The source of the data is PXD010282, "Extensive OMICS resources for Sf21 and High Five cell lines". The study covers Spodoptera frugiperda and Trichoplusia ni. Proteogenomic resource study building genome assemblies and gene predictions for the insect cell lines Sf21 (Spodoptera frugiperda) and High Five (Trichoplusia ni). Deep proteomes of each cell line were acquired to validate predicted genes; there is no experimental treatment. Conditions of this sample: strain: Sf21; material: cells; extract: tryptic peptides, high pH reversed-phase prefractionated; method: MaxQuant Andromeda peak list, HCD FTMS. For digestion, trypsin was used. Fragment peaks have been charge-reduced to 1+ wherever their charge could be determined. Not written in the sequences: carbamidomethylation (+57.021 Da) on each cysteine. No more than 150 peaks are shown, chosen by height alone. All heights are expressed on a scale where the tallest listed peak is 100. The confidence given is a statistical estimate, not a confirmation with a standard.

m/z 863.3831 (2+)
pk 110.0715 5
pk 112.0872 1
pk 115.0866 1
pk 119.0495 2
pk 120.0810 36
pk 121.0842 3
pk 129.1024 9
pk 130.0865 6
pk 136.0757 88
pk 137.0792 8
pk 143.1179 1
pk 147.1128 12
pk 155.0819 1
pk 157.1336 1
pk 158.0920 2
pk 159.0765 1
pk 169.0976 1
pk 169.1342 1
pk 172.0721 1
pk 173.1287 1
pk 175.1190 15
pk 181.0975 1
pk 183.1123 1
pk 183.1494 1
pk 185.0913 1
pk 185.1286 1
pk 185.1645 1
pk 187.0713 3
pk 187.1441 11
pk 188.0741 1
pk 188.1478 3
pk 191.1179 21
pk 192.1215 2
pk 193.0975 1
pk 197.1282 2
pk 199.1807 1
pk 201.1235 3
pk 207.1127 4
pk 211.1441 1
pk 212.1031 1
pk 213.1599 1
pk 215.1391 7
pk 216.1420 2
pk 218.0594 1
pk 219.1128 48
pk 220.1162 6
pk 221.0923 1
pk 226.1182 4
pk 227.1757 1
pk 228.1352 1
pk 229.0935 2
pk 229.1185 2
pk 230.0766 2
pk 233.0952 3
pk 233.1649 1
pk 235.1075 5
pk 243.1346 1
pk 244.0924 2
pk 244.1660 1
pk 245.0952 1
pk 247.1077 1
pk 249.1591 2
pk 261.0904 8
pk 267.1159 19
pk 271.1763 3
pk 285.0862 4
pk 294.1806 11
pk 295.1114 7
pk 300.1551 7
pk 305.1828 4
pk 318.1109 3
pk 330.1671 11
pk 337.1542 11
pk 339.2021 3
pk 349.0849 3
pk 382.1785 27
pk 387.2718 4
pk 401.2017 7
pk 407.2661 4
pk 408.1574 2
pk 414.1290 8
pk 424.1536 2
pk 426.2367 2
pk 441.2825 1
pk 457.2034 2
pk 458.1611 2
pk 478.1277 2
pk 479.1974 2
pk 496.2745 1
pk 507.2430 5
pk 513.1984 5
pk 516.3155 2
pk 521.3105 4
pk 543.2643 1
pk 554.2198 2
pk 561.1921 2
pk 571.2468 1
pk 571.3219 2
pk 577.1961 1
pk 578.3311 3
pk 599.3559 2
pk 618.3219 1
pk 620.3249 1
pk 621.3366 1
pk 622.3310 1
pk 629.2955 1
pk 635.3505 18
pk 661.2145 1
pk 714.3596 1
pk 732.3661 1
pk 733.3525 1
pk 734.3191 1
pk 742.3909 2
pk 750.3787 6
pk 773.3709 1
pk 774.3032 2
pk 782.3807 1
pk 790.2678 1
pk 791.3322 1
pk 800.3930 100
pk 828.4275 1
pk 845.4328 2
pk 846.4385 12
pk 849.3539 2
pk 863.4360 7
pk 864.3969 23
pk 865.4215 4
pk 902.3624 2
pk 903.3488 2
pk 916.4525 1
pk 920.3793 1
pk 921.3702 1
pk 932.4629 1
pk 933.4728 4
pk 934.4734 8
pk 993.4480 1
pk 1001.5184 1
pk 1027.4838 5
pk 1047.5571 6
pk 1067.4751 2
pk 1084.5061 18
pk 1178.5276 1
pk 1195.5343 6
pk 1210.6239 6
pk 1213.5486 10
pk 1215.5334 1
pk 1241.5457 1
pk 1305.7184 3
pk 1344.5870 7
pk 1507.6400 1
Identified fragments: imm. Y at 136.08 | b2 at 219.11 | imm. F at 120.08 | b3 at 382.18 | a2 at 191.12 | internal-YM-CO at 267.12 | y6 at 635.35 | y10 at 1084.51 | y1 at 147.11 | y2 at 294.18 | y11 at 1213.55 | y1-H2O at 129.10 | internal-ME at 261.09 | imm. Y 13C at 137.08 | internal-YM at 295.11 | y12 at 1344.59 | y11-H2O at 1195.53 | y7 at 750.38 | b2 13C at 220.12 | y1-NH3 at 130.09 | y9 at 1027.48 | internal-AY at 235.11 | internal-AY-CO at 207.11 | y3 at 407.27 | y4 at 521.31 | internal-MEG at 318.11 | y5 at 578.33 | imm. F 13C at 121.08 | internal-ME-CO at 233.10 | internal-EG at 187.07 | internal-GGN at 229.09 | y10-NH3 at 1067.48 | internal-YME at 424.15 | a2 13C at 192.12 | internal-ND at 230.08 | y13 at 1507.64 | internal-NL at 228.14 | y7-NH3 at 733.35 | internal-EG-CO at 159.08 | y6-NH3 at 618.32 | internal-GY-CO at 193.10 | internal-GN at 172.07 | internal-GY at 221.09 | y7-H2O at 732.37
Top hit: FAYMEGYNDGGNLFK
Conf.: 99%
Mods: none
Calculated monoisotopic mass: 1724.7505 Da
Backbone bonds with an ion: 12 of 14
Order taken from the database: F1-A2, Y7-N8